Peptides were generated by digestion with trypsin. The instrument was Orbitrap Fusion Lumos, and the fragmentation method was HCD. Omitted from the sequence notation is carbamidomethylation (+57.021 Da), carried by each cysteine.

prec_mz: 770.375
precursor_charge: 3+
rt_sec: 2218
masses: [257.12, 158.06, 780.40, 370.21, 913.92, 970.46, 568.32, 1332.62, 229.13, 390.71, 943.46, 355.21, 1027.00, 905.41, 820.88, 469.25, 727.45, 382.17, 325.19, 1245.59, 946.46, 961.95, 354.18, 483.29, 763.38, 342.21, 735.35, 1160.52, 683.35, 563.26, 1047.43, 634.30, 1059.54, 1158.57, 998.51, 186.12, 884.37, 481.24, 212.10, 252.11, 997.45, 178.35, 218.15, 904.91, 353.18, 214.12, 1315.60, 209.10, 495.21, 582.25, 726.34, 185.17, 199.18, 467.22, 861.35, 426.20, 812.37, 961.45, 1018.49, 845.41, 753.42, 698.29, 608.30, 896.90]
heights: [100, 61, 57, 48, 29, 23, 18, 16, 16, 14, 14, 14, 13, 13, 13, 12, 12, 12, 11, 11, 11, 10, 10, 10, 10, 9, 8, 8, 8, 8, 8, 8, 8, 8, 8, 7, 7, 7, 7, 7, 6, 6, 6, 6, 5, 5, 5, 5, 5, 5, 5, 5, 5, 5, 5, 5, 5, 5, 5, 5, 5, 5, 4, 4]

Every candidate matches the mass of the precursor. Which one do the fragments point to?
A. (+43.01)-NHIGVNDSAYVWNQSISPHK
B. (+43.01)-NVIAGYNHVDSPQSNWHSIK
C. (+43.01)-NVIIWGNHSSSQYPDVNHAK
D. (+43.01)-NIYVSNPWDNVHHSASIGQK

Option C, (+43.01)-NVIIWGNHSSSQYPDVNHAK. b and y ions matched in the spectrum: 1 for A, 5 for B, 20 for C and 2 for D.

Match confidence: 0.90
Interpreted peaks: {"y2": 218.15, "y3": 355.21, "y4": 469.25, "y5": 568.32, "y6": 683.35, "y7": 780.40, "y7^2+": 390.71, "y8": 943.46, "y10": 1158.57, "y11": 1245.59, "y12": 1332.62, "y13^2+": 735.35, "y15^2+": 820.88, "y16^2+": 913.92, "y17^2+": 970.46, "y18^2+": 1027.00, "b1": 158.06, "b2": 257.12, "b3": 370.21, "b4": 483.29, "y7-NH3": 763.38, "y12-NH3": 1315.60, "y13-H2O^2+": 726.34, "y15-NH3^2+": 812.37, "y16-H2O^2+": 904.91, "y16-NH3^2+": 905.41, "y17-H2O^2+": 961.45, "y17-NH3^2+": 961.95, "y18-NH3^2+": 1018.49, "b3-NH3": 353.18, "a2": 229.13, "a3": 342.21, "VN-CO internal": 186.12, "HA internal": 209.10, "VN internal": 214.12, "NH internal": 252.11, "PDVN internal": 426.20, "WGNH internal": 495.21, "PDVNH internal": 563.26, "PDVNHA internal": 634.30}